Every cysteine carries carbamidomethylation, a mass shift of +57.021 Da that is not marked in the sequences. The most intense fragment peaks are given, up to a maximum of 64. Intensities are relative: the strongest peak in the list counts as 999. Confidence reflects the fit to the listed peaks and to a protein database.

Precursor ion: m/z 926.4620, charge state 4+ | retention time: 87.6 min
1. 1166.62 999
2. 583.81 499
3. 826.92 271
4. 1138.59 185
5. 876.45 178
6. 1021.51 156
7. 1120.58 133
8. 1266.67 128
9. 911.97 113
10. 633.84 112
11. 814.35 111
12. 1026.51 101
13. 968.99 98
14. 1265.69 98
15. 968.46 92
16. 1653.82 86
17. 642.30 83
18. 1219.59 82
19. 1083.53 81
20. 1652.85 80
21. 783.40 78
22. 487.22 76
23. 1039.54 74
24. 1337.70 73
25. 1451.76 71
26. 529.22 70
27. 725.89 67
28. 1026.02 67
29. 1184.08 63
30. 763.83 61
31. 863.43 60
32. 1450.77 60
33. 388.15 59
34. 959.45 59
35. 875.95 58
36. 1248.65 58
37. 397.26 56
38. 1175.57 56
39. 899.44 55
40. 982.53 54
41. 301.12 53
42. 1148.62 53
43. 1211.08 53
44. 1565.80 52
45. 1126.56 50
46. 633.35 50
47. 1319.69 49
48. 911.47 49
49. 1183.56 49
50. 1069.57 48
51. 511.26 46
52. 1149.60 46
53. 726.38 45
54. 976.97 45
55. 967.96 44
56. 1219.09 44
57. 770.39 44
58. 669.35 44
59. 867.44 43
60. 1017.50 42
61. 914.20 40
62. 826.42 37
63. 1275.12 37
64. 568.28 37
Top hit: ELLNM[+15.9949]LHTAVQANSNNNAVSN[+0.9840]GQVPSSQELQHLK (secure)
Error: +3.3 ppm
Measured neutral mass: 3701.819 Da
Order taken from the database: E1-H7, T8-A9, S14-N15, G22-Q23, S27-Q31, H32-K34
Fragment assignments: 301.12 int N[+0.9840]GQ, 388.15 int SN[+0.9840]GQ, 397.26 y_3, 511.26 b_9-H2O++, 583.81 y_10++, 633.35 y_11++, 633.84 b_11++, 669.35 b_12++, 725.89 y_13++, 726.38 b_13++, 783.40 y_14++, 826.92 b_15++, 867.44 b_7, 876.45 y_16++, 911.97 y_17++, 967.96 b_18-NH3++, 968.46 b_18-NH3++ M+1, 968.99 y_18++, 982.53 y_8, 1017.50 b_19-NH3++, 1021.51 b_9-H2O, 1026.02 b_19++, 1039.54 b_9, 1069.57 y_9, 1120.58 b_10-H2O, 1126.56 y_21++, 1138.59 b_10, 1148.62 y_10-H2O, 1149.60 y_10-NH3, 1166.62 y_10, 1183.56 y_22++, 1211.08 b_23-NH3++, 1219.09 y_23++, 1219.59 b_23++, 1248.65 b_11-H2O, 1265.69 y_11, 1266.67 b_11, 1319.69 b_12-H2O, 1337.70 b_12, 1450.77 y_13, 1451.76 b_13, 1565.80 y_14, 1652.85 y_15, 1653.82 b_31++

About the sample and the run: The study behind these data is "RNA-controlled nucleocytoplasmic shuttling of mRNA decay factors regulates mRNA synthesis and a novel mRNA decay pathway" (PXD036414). The sample comes from Saccharomyces cerevisiae. Experimental condition: treatment: anti-FLAG pull-down (bait Xrn1-FLAG); extract: SDS-PAGE in-gel tryptic digest. Enzyme used for proteolysis: trypsin. The peptide ions were fragmented by HCD; the mass spectrometer was Q Exactive.